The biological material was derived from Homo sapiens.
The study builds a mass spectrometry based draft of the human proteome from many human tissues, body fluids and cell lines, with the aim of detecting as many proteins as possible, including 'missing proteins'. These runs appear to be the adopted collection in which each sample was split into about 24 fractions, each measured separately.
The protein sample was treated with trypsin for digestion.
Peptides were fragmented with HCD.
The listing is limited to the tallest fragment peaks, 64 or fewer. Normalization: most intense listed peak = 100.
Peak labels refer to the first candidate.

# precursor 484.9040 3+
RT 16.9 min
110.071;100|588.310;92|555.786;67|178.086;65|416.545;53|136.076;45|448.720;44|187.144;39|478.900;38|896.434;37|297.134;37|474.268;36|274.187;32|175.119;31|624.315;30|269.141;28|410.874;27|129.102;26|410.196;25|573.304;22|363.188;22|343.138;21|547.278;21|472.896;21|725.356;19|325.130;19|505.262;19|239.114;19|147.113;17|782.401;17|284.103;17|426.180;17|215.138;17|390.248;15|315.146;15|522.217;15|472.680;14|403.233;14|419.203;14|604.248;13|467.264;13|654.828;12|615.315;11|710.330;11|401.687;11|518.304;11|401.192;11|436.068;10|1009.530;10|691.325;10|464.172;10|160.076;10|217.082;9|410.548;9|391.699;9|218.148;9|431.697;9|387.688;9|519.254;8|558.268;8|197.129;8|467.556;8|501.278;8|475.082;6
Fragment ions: 110.071: immonium H | 136.076: immonium Y | 175.119: y1 | 178.086: a1 | 187.144: int. TI-CO | 197.129: int. TI-H2O | 215.138: int. TI | 239.114: int. HT | 274.187: y2 | 315.146: a2 | 325.130: b2-H2O | 343.138: b2 | 363.188: y6++ | 391.699: y7++ | 403.233: y3 | 416.545: y11+++ | 426.180: b3-H2O | 448.720: y8++ | 474.268: y4 | 478.900: parent-H2O+++ | 505.262: y9++ | 547.278: y10-NH3++ | 555.786: y10++ | 588.310: y5 | 615.315: y11-H2O++ | 624.315: y11++ | 710.330: b6-H2O | 896.434: y8
Rank 1: [+42.0106]-YHTINGHNAEVR [99%]
Theoretical neutral mass: 1451.6906 Da | Precursor error: -0.3 ppm | Explained intensity: 64% | Bond coverage: 11 of 11 | Source protein: Heterogeneous nuclear ribonucleoproteins A2/B1 (HNRNPA2B1, P22626) | Location: 174-185 | Observed mass: 1451.690 Da | Residues the ladder does not order: none